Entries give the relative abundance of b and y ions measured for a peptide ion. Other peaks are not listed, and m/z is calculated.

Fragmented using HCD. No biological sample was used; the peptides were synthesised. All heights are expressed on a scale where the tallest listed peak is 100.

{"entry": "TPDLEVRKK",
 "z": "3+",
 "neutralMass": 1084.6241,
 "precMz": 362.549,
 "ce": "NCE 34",
 "mz": [887.531, 772.504, 659.420, 530.377, 492.795, 444.269, 431.309, 427.219, 386.756, 330.214, 314.135, 275.208, 265.692, 199.108, 147.113],
 "ab": [73.97, 54.15, 100.00, 70.85, 35.42, 61.47, 17.71, 3.12, 41.67, 11.46, 3.12, 13.54, 13.54, 7.29, 34.38],
 "ion": ["y7", "y6", "y5", "y4", "y8++", "y7++", "y3", "b4", "y6++", "y5++", "b3", "y2", "y4++", "b2", "y1"]}

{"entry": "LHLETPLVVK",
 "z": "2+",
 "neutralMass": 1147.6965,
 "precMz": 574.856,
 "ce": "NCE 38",
 "mz": [903.530, 898.561, 804.461, 785.477, 691.377, 656.434, 594.325, 555.386, 518.313, 493.277, 458.334, 393.242, 364.234, 346.192, 345.250, 251.150, 246.181, 147.113],
 "ab": [3.00, 18.99, 13.00, 11.00, 15.00, 7.00, 18.99, 22.00, 12.00, 7.00, 1.00, 2.00, 21.00, 2.00, 11.00, 100.00, 24.00, 29.00],
 "ion": ["b8", "y8", "b7", "y7", "b6", "y6", "b5", "y5", "y9++", "b4", "y4", "y7++", "b3", "b6++", "y3", "b2", "y2", "y1"]}

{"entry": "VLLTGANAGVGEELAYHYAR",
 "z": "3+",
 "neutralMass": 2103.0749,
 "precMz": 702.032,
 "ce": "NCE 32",
 "mz": [1549.739, 1435.696, 1364.659, 1307.638, 1208.569, 1151.548, 1022.505, 946.469, 893.463, 889.926, 839.403, 810.892, 780.379, 775.373, 718.352, 709.342, 682.833, 654.323, 604.788, 576.278, 546.278, 511.756, 447.235, 427.292, 409.219, 390.693, 326.244, 273.643, 246.156, 213.160, 175.119],
 "ab": [4.00, 12.00, 43.99, 16.00, 100.00, 14.00, 23.00, 9.00, 22.00, 23.00, 23.00, 7.00, 38.99, 13.00, 16.00, 38.99, 22.00, 8.00, 17.00, 2.00, 32.01, 2.00, 2.00, 4.00, 18.99, 2.00, 10.00, 2.00, 11.00, 99.02, 9.00],
 "ion": ["y14", "y13", "y12", "y11", "y10", "y9", "y8", "y18++", "y7", "y17++", "y16++", "y15++", "y6", "y14++", "y13++", "y5", "y12++", "y11++", "y10++", "y9++", "y4", "y8++", "y7++", "b4", "y3", "y6++", "b3", "y4++", "y2", "b2", "y1"]}

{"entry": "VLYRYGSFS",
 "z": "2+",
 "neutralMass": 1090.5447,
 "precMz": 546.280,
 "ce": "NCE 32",
 "mz": [992.484, 986.509, 879.400, 839.441, 752.409, 716.336, 695.388, 532.324, 253.118, 213.160, 106.050],
 "ab": [28.00, 9.00, 100.00, 36.01, 6.00, 7.00, 1.00, 6.00, 8.00, 12.00, 11.00],
 "ion": ["y8", "b8", "y7", "b7", "b6", "y6", "b5", "b4", "y2", "b2", "y1"]}

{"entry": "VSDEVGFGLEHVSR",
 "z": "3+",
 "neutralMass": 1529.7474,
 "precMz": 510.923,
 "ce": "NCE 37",
 "mz": [1229.627, 1100.585, 1001.516, 944.495, 797.426, 740.405, 627.321, 615.317, 550.796, 501.262, 498.278, 472.751, 431.177, 399.217, 370.706, 361.219, 314.164, 302.135, 262.151, 249.643, 187.108, 175.119],
 "ab": [2.00, 14.00, 100.00, 25.00, 87.01, 21.00, 47.00, 1.00, 12.00, 29.00, 58.98, 18.99, 7.00, 24.00, 5.00, 23.00, 4.00, 7.00, 25.00, 9.00, 21.00, 15.00],
 "ion": ["y11", "y10", "y9", "y8", "y7", "y6", "y5", "y11++", "y10++", "y9++", "y4", "y8++", "b4", "y7++", "y6++", "y3", "y5++", "b3", "y2", "y4++", "b2", "y1"]}

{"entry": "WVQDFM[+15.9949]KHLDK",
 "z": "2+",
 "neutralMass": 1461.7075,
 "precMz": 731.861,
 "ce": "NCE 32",
 "mz": [1276.635, 1201.582, 1177.567, 1049.508, 934.482, 787.413, 676.309, 658.808, 640.378, 638.821, 589.287, 544.753, 529.241, 512.283, 467.744, 414.214, 375.224, 286.155, 262.140, 147.113],
 "ab": [18.99, 6.00, 87.99, 60.01, 33.01, 18.01, 9.00, 20.00, 28.00, 41.99, 50.98, 8.00, 16.00, 66.02, 8.00, 20.00, 50.00, 100.00, 77.00, 33.01],
 "ion": ["y10", "b9", "y9", "y8", "y7", "y6", "b5", "b10++", "y5", "y10++", "y9++", "b8++", "b4", "y4", "y7++", "b3", "y3", "b2", "y2", "y1"]}

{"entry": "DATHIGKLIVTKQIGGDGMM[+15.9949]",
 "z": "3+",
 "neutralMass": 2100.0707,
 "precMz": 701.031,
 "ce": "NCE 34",
 "mz": [1149.663, 1048.615, 968.520, 949.547, 902.999, 836.462, 759.954, 723.378, 703.412, 595.283, 583.185, 538.262, 524.811, 475.277, 469.142, 425.178, 418.735, 354.115, 297.094, 187.071, 166.053],
 "ab": [4.00, 17.00, 8.00, 12.00, 12.00, 17.00, 9.00, 12.00, 15.00, 5.00, 7.00, 30.00, 4.00, 5.00, 5.00, 37.99, 6.00, 5.00, 22.00, 10.00, 100.00],
 "ion": ["b11", "b10", "b19++", "b9", "b18++", "b8", "b14++", "b7", "b13++", "b6", "y6", "b5", "b10++", "b9++", "y4", "b4", "b8++", "y3", "y2", "b2", "y1"]}